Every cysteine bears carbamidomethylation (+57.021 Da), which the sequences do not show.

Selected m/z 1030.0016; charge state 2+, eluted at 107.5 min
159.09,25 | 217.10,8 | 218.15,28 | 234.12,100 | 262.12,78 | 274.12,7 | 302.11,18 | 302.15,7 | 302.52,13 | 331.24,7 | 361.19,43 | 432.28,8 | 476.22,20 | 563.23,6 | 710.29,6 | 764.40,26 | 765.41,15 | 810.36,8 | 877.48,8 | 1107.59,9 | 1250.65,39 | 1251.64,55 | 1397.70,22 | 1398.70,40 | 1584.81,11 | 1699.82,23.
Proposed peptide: NFVDWFGSTQISNMTIAK
How sure: 0.99
Mods: none; Chemical formula: C93H139N23O28S; Calculated mass: 2057.9881 Da; Explained intensity: 77%; Bonds covered: 10 of 17; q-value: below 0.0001
Ions assigned: 159.09 [immonium W] | 218.15 [y2] | 234.12 [a2] | 262.12 [b2] | 274.12 [int DW-CO] | 302.11 [int DW] | 331.24 [y3] | 361.19 [b3] | 432.28 [y4] | 476.22 [b4] | 764.40 [y7] | 877.48 [y8] | 1250.65 [y12] | 1251.64 [y12 isotope] | 1397.70 [y13]

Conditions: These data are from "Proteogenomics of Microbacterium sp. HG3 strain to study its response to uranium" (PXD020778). Taxonomy: Microbacterium sp. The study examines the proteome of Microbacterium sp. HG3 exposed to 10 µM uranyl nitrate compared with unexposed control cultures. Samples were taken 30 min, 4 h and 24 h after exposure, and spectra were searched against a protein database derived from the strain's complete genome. Recorded for this sample: strain: HG3. Peptides were generated by digestion with trypsin. The experiment used Q Exactive HF as its mass spectrometer.